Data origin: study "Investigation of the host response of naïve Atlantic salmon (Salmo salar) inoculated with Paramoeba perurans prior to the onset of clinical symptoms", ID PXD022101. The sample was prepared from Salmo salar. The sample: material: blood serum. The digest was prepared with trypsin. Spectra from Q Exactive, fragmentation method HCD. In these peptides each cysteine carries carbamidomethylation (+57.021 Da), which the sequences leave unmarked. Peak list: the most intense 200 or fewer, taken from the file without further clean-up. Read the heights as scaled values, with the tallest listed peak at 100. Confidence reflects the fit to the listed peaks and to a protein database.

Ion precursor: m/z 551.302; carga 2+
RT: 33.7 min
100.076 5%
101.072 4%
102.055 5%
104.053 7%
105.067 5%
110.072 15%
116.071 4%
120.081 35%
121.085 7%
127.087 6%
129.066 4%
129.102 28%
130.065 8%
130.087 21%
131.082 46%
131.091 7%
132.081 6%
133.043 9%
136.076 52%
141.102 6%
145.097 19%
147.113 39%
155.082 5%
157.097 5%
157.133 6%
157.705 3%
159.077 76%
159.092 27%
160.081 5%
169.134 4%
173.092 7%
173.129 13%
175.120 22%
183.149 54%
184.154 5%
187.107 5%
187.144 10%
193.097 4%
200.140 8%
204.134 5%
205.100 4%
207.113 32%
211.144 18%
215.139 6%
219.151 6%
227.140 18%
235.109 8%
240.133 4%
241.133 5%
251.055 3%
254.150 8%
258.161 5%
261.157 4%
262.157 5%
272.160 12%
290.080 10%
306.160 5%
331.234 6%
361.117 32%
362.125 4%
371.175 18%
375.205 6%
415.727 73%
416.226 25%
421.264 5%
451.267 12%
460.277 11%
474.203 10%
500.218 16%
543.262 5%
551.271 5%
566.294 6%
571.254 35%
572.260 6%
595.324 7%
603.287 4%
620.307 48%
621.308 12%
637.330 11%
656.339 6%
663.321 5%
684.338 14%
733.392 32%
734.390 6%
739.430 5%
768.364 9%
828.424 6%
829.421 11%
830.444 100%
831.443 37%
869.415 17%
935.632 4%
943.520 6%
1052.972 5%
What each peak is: 102.06 = imm E, 129.10 = y1-H2O, 130.09 = y1-NH3, 131.08 = a2, 133.04 = imm C(cam), 147.11 = y1, 159.08 = b2, 160.08 = b2 13C, 254.15 = b3-H2O, 272.16 = b3, 331.23 = y3, 361.12 = int. CEA, 362.13 = int. CEA 13C, 371.18 = int. PIC, 415.73 = y7++, 416.23 = y7++ 13C, 460.28 = y4, 474.20 = int. ICEA, 500.22 = int. PICE, 571.25 = int. PICEA, 572.26 = int. PICEA 13C, 603.29 = y5-NH3, 620.31 = y5, 621.31 = y5 13C, 684.34 = int. PICEAL, 733.39 = y6, 734.39 = y6 13C, 830.44 = y7, 831.44 = y7 13C, 943.52 = y8
Candidates, best first:
1. SALPICEALK: 0.99
Backbone bonds with an ion: 7 of 9
From protein: Complement factor H (LOC106595673, A0ABM3CBC1)
Residues: 138-147
Organism: Salmo salar
Measured neutral mass: 1100.589 Da
Termini: one end was not made by the enzyme